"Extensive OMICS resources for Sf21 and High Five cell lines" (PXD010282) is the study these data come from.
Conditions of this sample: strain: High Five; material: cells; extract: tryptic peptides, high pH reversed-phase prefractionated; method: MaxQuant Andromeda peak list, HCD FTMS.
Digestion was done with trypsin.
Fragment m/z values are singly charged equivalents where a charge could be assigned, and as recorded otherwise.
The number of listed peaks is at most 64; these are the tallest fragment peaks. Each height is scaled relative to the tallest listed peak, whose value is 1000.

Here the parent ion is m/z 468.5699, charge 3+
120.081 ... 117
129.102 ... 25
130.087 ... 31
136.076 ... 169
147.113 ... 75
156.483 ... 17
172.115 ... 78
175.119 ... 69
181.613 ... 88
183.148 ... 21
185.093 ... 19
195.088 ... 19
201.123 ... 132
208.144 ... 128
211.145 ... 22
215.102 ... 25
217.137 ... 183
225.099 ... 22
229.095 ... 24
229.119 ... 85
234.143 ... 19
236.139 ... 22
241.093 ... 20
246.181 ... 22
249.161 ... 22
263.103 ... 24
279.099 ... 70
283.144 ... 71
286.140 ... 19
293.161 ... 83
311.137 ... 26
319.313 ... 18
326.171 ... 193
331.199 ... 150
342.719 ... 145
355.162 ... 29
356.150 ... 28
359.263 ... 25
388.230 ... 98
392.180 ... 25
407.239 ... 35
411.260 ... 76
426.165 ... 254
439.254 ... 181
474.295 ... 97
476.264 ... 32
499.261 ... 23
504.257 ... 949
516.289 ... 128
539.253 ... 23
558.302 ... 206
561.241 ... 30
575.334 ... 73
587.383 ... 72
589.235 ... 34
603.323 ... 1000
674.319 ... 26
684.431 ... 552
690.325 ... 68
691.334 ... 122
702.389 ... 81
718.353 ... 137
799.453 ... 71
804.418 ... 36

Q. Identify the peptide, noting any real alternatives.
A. YDFYLVSQNVR - firm, 99%

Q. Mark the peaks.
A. 120.081: imm. F, 136.076: imm. Y, 175.119: y1, 279.099: b2, 293.161: y5-H2O++, 388.230: y3, 426.165: b3, 499.261: y4-NH3, 516.289: y4, 539.253: int. DFYL, 589.235: b4, 603.323: y5, 702.389: y6

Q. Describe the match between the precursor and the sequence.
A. Since the calculated m/z is 468.5700, the error works out to -0.2 ppm.